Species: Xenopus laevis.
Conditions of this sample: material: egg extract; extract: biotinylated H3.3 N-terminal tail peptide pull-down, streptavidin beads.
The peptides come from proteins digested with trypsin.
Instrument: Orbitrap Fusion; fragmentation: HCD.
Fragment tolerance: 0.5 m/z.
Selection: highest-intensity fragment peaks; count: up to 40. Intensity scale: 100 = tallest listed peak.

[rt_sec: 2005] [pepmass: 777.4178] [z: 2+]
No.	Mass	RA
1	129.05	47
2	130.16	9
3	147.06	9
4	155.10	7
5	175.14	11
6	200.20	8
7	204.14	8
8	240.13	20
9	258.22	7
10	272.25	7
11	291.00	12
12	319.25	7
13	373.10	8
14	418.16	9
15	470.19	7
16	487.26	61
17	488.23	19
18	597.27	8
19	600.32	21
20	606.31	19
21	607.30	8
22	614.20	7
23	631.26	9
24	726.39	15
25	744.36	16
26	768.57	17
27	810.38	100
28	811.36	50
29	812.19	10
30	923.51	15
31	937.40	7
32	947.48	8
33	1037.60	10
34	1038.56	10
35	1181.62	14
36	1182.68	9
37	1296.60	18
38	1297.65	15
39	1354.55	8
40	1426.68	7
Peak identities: 175.14 y1 +R, 487.26 y4 +PSQ, 600.32 y5 +L, 810.38 y7 +PI, 923.51 y8 +L, 1037.60 y9 +N, 1181.62 y11 +GS, 1296.60 y12 +D, 258.22 b2 +EK, 373.10 b3 +D, 631.26 b6 +GSN, 744.36 b7 +L, 470.19 y4-NH3, 240.13 b2-H2O, 614.20 b6-NH3, 726.39 b7-H2O, 937.40 b9-NH3, 768.57 p-H2O^2+, 488.23 y4 isotope, 811.36 y7 isotope, 1182.68 y11 isotope, 1297.65 y12 isotope
Ranked matches:
#1 EKDGSNLPILPSQR, 99%
Molecular formula: C66H112N20O23
Mass error: +0.1 ppm
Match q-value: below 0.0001
Observed mass: 1552.821 Da